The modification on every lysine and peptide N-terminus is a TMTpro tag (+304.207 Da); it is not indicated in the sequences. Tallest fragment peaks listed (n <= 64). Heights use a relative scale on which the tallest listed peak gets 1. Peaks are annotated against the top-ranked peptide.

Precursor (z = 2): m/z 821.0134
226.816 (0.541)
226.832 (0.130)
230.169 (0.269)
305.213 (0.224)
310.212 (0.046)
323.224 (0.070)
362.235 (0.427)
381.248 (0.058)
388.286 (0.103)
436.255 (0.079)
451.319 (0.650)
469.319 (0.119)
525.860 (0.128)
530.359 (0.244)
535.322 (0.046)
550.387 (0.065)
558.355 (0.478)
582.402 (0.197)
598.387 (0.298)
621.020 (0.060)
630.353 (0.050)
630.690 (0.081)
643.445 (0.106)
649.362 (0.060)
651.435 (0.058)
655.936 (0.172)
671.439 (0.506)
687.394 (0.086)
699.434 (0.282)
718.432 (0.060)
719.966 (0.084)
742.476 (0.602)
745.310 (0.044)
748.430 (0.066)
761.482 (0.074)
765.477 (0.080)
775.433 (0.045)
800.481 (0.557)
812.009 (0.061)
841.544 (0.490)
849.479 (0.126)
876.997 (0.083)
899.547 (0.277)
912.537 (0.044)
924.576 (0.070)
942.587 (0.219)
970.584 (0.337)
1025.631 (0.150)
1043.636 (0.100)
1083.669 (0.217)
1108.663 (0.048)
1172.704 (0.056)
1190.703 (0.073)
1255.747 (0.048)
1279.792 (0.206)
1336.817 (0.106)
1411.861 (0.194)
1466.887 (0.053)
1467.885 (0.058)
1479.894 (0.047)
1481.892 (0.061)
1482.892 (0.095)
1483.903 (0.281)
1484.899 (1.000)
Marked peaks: y1+ = 451.319 | b5+ = 742.476 | y4+ = 800.481 | b4+ = 671.439 | b6+ = 841.544 | b3+ = 558.355 | b1+ = 362.235 | y6+ = 970.584 | y2+ = 598.387 | y3+ = 699.434 | y5+ = 899.547 | a3+ = 530.359 | cleaved tag = 305.213 | b7+ = 942.587 | y7+ = 1083.669 | y9+ = 1279.792 | b8-H2O+ = 1025.631 | a4+ = 643.445 | b8+ = 1043.636 | b9+ = 1190.703 | b7-H2O+ = 924.576 | precursor-H2O++ = 812.009 | internal PVLA = 381.248 | b9-H2O+ = 1172.704 | internal PVL = 310.212
Possible identities:
1. GPVLAVTTFK, probability 99%
PTMs: only the fixed ones
Theoretical neutral mass: 1640.0158 Da
Precursor error: -2.2 ppm
Share of listed intensity explained: 57%
Backbone bonds with an ion: 8 of 9
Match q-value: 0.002
Measured neutral mass: 1640.012 Da
Peptide ends: one end was not made by the enzyme
Residues the ladder does not order: P2-V3

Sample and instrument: Proteolysis: trypsin. Acquisition was done on Orbitrap Fusion Lumos.